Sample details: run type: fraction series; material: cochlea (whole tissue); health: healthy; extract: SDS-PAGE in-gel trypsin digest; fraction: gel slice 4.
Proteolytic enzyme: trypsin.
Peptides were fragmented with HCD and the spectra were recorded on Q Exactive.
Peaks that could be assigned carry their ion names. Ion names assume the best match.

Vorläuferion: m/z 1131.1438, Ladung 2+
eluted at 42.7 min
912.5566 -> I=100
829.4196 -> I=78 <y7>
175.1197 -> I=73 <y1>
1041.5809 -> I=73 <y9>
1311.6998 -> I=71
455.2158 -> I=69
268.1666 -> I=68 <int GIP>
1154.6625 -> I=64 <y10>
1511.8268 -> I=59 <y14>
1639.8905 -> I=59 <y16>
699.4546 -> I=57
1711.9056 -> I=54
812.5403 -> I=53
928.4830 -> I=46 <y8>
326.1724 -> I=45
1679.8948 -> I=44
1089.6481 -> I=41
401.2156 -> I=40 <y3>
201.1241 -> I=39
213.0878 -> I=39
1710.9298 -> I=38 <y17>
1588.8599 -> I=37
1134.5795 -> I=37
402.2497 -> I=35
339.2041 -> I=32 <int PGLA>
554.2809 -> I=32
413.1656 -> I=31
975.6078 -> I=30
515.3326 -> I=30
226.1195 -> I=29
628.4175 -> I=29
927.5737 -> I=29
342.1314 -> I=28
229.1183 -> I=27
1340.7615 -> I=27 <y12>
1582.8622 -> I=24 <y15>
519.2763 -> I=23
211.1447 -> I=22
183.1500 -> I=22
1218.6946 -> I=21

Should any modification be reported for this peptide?
None to report.

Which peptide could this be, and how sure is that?
IGIPGLAGAGNSVLLVSNLNPER
P(correct): 99%

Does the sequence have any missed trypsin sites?
There are none.

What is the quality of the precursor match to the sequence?
The theoretical value, m/z 1131.1342, yields a relative error of +8.5 ppm.

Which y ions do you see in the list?
y1, y3, y7, y8, y9, y10, y12, y14, y15, y16 and y17.

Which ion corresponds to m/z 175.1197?
m/z 175.1197: y1, the last residue (R), charge 1+.